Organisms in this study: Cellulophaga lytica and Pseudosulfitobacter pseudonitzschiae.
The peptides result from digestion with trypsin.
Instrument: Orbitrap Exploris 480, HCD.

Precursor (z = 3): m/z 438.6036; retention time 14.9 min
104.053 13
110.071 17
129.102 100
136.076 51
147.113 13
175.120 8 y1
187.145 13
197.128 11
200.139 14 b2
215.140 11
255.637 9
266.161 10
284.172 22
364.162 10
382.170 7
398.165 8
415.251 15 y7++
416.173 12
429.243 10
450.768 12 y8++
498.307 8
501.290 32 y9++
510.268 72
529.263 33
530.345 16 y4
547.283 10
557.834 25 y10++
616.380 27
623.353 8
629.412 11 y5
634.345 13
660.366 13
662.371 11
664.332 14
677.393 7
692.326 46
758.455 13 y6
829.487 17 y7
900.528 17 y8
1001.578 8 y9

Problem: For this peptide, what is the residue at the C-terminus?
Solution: Arginine (R).

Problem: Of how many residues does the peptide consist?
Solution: 12 amino acid residues.

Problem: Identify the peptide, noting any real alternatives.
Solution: AKITAAEVNKLR
Match confidence: 0.99
Next best: none in contention
Probably co-isolated: KGDDIYIPEHK (3+, m/z 438.90): y1 147.113, y2 284.172, y4 510.268, b5 529.263, y5 623.353, b6 692.326